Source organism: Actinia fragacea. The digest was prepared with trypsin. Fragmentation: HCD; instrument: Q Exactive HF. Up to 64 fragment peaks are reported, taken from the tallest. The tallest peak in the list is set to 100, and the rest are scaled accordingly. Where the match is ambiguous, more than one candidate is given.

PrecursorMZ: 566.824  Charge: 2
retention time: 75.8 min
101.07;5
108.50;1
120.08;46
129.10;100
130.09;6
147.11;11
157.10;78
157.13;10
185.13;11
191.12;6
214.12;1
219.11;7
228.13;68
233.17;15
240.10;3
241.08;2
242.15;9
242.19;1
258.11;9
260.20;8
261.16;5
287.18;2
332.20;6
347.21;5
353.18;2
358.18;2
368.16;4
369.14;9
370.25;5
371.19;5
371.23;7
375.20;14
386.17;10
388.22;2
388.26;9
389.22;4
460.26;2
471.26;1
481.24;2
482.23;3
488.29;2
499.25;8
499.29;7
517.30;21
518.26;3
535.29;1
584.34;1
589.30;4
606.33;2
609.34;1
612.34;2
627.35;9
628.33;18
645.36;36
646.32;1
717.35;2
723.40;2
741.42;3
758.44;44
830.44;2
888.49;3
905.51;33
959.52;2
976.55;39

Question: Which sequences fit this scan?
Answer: [Carbamyl]-IAFLQEQLK
Probability: 85%

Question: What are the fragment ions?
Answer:
- 101.07: immonium Q
- 120.08: immonium F
- 129.10: a_1
- 130.09: y_1-17
- 147.11: y_1
- 157.10: b_1
- 191.12: int AF-28
- 219.11: int AF
- 228.13: b_2
- 233.17: int FL-28
- 240.10: int QE-18
- 242.15: int LQ
- 242.19: y_2-18
- 258.11: int QE
- 260.20: y_2
- 261.16: int FL
- 332.20: int AFL
- 347.21: a_3
- 353.18: int LQE-18
- 368.16: int QEQ-18
- 370.25: y_3-18
- 371.19: int LQE
- 371.23: y_3-17
- 375.20: b_3
- 386.17: int QEQ
- 388.26: y_3
- 389.22: int FLQ
- 460.26: int AFLQ
- 488.29: b_4
- 499.25: int LQEQ
- 499.29: y_4-18
- 517.30: y_4
- 518.26: int FLQE
- 627.35: y_5-18
- 628.33: y_5-17
- 645.36: y_5
- 741.42: y_6-17
- 758.44: y_6
- 888.49: y_7-17
- 905.51: y_7
- 959.52: y_8-17
- 976.55: y_8

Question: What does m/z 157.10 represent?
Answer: m/z 157.10 is labelled b_1, which refers to the first residue (I), charge 1+.

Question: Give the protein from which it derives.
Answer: Tropomyosin-2-like (LOC116295717, A0A6P8I3W1, Actinia tenebrosa), residues 191 to 199.

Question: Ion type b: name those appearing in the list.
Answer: b1, b2, b3 and b4.